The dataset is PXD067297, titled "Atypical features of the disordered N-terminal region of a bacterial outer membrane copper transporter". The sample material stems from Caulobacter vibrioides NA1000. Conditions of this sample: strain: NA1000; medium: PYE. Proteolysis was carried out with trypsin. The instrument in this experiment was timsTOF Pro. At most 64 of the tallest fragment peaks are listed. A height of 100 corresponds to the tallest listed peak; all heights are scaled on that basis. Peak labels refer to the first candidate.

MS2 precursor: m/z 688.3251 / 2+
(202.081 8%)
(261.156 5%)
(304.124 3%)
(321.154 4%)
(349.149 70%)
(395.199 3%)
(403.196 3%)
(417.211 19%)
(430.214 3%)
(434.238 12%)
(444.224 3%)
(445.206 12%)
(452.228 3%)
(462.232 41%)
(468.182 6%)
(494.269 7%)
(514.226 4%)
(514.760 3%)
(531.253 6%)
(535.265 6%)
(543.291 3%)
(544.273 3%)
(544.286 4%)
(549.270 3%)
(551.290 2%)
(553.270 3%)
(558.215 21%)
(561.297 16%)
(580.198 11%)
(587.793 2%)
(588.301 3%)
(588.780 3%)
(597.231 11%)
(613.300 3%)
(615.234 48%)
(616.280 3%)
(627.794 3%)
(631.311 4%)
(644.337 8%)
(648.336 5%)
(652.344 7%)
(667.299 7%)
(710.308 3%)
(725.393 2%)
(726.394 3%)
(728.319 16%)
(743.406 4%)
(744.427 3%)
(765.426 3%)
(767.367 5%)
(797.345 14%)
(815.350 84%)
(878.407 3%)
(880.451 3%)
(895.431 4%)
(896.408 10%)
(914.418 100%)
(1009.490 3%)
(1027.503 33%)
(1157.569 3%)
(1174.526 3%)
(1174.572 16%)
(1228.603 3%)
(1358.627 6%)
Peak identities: 914.418 (y9), 815.350 (y8), 349.149 (b3), 615.234 (y6), 462.232 (b4), 1027.503 (y10), 558.215 (y5), 561.297 (b5), 1174.572 (y11), 728.319 (y7), 797.345 (y8-H2O), 434.238 (a4), 445.206 (b4-NH3), 597.231 (y6-H2O), 896.408 (y9-H2O), 202.081 (b2), 648.336 (b6), 321.154 (a3), 631.311 (b6-NH3), 743.406 (b7-H2O), 710.308 (y7-H2O), 543.291 (b5-H2O), 1009.490 (y10-H2O), 544.273 (b5-NH3), 1228.603 (b12), 444.224 (b4-H2O), 587.793 (y11 2+)
Sequences that fit:
- SNFIVSIGHGTDE (0.99)
Modifications: none
Chemical formula: C59H90N16O22
Calculated monoisotopic mass: 1374.6416 Da
Explained intensity: 77%
Observed mass: 1374.636 Da
Specificity: one end was not made by the enzyme
Order taken from the database: S1-N2, H9-D12